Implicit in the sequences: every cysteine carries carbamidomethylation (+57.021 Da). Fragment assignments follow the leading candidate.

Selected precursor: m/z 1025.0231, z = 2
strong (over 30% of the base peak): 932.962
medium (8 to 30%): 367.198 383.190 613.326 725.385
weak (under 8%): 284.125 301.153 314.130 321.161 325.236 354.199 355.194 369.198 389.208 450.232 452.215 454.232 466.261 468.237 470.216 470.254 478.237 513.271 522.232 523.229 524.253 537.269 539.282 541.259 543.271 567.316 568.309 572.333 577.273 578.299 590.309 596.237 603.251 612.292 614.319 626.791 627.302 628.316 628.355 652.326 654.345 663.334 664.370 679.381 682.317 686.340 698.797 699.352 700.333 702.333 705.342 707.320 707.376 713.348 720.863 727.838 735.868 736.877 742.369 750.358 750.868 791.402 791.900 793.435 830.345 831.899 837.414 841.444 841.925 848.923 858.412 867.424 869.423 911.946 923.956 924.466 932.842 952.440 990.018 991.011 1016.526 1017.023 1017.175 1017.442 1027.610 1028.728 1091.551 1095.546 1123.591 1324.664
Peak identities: y3 +YGK (367.198), y4 +V (466.261), y5 +F (613.326), y10++ (614.319), y11 +P (1324.664), y14++ +VSA (791.402), y15++ +D (848.923), y17++ +PA (932.962), b5 (468.237), b6 +V (567.316), b7 +S (654.345), b8 +A (725.385), b16++ (841.925), y9-NH3++ (537.269), y17-H2O++ (923.956), y17-NH3++ (924.466), b5-H2O (450.232), b8-H2O (707.376), p-NH3++ (1016.526), internal PAD (284.125), internal VSAP (355.194), internal PADV (383.190), internal PADVSA (541.259), p-NH3++ isotope (1017.023)
Match: AIPADVSAPHYTNVFVYGK
Certainty: confident, 99%
Modified residues: none; Chemical formula: C96H141N23O27; Monoisotopic mass: 2048.0367 Da; Precursor error: -2.5 ppm; Share of listed intensity explained: 58%; Bond coverage: 10 of 18; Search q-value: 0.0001; Observed mass: 2048.032 Da; Order taken from the database: A1-I2, P3-A4, H10-V14, Y17-K19

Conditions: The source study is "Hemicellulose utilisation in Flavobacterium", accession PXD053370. Organism of origin: Flavobacterium sp. F52. Sample conditions: strain: DSM2064 (UW101); material: whole cells; medium: minimal A medium with glucose. Digest: trypsin. Analysis was carried out on Orbitrap Fusion.